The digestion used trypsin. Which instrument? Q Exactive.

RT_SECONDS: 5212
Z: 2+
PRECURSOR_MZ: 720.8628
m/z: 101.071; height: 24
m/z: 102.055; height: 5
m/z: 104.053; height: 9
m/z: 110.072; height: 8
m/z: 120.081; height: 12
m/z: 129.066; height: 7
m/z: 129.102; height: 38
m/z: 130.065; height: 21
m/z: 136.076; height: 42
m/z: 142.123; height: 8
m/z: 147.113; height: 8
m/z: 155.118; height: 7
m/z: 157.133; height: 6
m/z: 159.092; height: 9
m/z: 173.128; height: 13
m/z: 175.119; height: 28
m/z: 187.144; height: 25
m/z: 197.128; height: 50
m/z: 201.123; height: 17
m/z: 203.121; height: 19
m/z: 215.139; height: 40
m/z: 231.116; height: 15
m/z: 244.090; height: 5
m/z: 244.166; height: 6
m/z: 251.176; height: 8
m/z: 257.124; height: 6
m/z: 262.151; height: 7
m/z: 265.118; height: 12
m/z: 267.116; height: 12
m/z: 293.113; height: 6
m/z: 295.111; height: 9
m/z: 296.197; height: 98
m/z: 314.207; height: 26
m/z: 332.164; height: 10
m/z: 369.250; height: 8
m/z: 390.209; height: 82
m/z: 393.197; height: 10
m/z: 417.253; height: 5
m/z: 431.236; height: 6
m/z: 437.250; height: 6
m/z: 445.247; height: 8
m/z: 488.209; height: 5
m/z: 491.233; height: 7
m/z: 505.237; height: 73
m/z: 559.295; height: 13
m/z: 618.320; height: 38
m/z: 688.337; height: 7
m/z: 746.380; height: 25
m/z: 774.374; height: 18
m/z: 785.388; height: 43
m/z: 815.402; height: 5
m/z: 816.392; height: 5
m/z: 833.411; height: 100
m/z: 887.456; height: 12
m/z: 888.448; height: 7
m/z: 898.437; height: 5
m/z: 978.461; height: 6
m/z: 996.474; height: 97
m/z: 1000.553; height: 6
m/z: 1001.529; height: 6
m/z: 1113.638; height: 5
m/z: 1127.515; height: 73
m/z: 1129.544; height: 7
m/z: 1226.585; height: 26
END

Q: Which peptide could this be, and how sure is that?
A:
1) LTVMYSQIN(+0.98)GASR | 0.99

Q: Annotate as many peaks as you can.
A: 175.119 y1, 262.151 y2, 390.209 y4, 505.237 y5, 618.320 y6, 746.380 y7, 833.411 y8, 996.474 y9, 1127.515 y10, 1226.585 y11, 215.139 b2, 314.207 b3, 445.247 b4, 488.209 y5-NH3, 815.402 y8-H2O, 816.392 y8-NH3, 978.461 y9-H2O, 197.128 b2-H2O, 296.197 b3-H2O, 187.144 a2, 417.253 a4, 129.066 internal GA, 173.128 internal TV-CO, 201.123 internal TV, 203.121 internal VM-CO, 231.116 internal VM, 244.090 internal N(+0.98)GA, 267.116 internal MY-CO, 295.111 internal MY, 332.164 internal TVM, 101.071 Imm-Q, 104.053 Imm-M, 136.076 Imm-Y

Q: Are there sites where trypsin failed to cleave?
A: None present.